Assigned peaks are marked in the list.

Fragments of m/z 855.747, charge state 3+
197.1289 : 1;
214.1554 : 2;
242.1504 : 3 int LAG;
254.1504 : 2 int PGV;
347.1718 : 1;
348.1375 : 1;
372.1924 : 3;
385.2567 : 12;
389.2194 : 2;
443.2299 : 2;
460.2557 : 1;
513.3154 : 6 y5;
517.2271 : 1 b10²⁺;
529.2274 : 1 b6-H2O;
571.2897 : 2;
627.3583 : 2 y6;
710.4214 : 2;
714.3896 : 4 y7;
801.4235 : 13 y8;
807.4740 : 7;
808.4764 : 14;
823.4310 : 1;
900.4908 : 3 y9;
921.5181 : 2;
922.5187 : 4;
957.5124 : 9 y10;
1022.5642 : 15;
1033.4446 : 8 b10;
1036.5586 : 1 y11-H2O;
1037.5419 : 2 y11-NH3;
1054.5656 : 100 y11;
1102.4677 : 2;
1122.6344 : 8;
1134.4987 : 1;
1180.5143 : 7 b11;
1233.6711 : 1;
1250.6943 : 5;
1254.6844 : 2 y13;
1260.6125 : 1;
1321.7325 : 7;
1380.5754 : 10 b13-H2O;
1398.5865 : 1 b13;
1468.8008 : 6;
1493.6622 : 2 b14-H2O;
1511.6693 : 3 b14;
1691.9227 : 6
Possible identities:
1) DSSGSIDKNEFMSIPGVSSNPLAGR 0.90
Mods: none
Theoretical neutral mass: 2564.2177 Da
Matched intensity: 62%
Protein match: Calcineurin subunit B (CNB1, P25296)
Measured neutral mass: 2564.219 Da
Residues whose order the peaks leave open: D1-E10, P21-R25

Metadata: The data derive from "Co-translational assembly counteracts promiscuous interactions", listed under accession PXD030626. Species sampled: Saccharomyces cerevisiae. Experimental condition: material: affinity pull-down eluate. The peptides come from proteins digested with trypsin. Measured on Orbitrap Fusion Lumos. The software merged each recognised isotope cluster into one peak at charge 1.